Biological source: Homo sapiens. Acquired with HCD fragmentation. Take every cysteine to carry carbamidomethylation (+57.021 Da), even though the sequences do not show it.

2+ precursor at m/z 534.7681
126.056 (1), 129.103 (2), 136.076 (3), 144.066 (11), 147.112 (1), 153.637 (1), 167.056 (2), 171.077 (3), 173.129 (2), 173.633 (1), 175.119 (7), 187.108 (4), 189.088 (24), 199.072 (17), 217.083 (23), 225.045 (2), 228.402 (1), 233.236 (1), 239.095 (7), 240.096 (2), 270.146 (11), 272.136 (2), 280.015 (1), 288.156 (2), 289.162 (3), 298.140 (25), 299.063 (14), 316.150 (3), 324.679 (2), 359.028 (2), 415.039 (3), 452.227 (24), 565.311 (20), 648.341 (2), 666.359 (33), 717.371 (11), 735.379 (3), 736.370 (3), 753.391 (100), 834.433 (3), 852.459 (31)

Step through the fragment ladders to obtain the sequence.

The precursor is at m/z 534.7681, its charge is 2+, and its neutral mass is 1067.522 Da.

y ions: C-terminus first, starting mass water plus a proton (19.018):
y1 175.119: +156.101 = R
y2 289.162: +114.043 = N
y3 452.227: +163.065 = Y
y4 565.311: +113.084 = L/I
y5 666.359: +101.048 = T
y6 753.391: +87.032 = S
y7 852.459: +99.068 = V
Subtract the last y ion from the whole peptide (MH+): 216.07 = a gap that could be D + T, or E + S

b series, reading in from the N-terminus, initial value a proton (1.007):
b2 217.083: +216.076 = a gap that could be D + T, or E + S
b3 316.150: +99.067 = V

Putting the steps together: (216.076 Da)VSTLYNR. This is not a full sequence. Mass does not tell L from I, so L stands for either.

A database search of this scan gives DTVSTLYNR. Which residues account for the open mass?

DT weighs 216.075, for the gap of 216.076.
Total: 1067.525 Da calculated, 1067.522 Da from the precursor.

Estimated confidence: 0.90
Ions assigned:
- 753.391: y(6)
- 666.359: y(5)
- 852.459: y(7)
- 298.140: b(3)-18
- 452.227: y(3)
- 189.088: a(2)
- 217.083: b(2)
- 565.311: y(4)
- 199.072: b(2)-18
- 175.119: y(1)
- 187.108: int(VS)
- 316.150: b(3)
- 735.379: y(6)-18
- 736.370: y(6)-17
- 289.162: y(2)
- 136.076: Imm-Y
- 272.136: y(2)-17
- 324.679: y(5)-18^2+
- 288.156: a(3)